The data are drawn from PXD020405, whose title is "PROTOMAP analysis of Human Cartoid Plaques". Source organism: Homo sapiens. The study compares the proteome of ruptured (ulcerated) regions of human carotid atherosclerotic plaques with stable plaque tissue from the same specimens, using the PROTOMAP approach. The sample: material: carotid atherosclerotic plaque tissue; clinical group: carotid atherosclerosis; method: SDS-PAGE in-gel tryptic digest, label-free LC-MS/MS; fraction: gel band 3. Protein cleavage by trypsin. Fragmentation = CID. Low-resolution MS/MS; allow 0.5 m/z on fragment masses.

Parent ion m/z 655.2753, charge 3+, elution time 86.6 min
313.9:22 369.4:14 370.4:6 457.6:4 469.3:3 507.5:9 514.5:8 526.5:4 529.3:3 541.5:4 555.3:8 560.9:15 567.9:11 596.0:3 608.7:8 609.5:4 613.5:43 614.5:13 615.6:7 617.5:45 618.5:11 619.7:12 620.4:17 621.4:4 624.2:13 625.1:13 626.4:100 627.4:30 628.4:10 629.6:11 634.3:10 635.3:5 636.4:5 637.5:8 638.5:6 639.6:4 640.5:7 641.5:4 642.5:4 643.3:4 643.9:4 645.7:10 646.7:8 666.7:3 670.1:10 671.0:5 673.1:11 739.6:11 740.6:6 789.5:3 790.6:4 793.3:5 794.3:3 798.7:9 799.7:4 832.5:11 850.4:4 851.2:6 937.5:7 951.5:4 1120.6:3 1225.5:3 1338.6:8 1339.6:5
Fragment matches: 313.9 [y5++], 369.4 [y3+], 469.3 [b8++], 514.5 [y8++], 526.5 [b9++], 529.3 [y4+], 596.0 [y9++], 613.5 [b10++], 620.4 [b5+], 621.4 [b5+ isotope], 624.2 [y10++], 626.4 [y5+], 627.4 [y5+ isotope], 670.1 [b11++], 673.1 [y11++], 739.6 [y6+], 740.6 [y6+ isotope], 789.5 [b13-H2O++], 798.7 [b13++], 937.5 [b8+], 1225.5 [b10+], 1338.6 [b11+], 1339.6 [b11+ isotope]
Top hit: C[+57.0215]ENTDPGYNC[+71.0371]LPC[+57.0215]PPR
Confidence: 90%
Modified residues: carbamidomethylation on C1, propionamide on C10 and carbamidomethylation on C13; Monoisotopic mass: 1962.8023 Da; Error: +0.9 ppm; Explained intensity: 51%; Backbone bonds with an ion: 9 of 15; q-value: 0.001; From protein: Thrombospondin-1 (THBS1, P07996); Precursor neutral mass: 1962.804 Da; Residues whose order the peaks leave open: C1-D5, P14-R16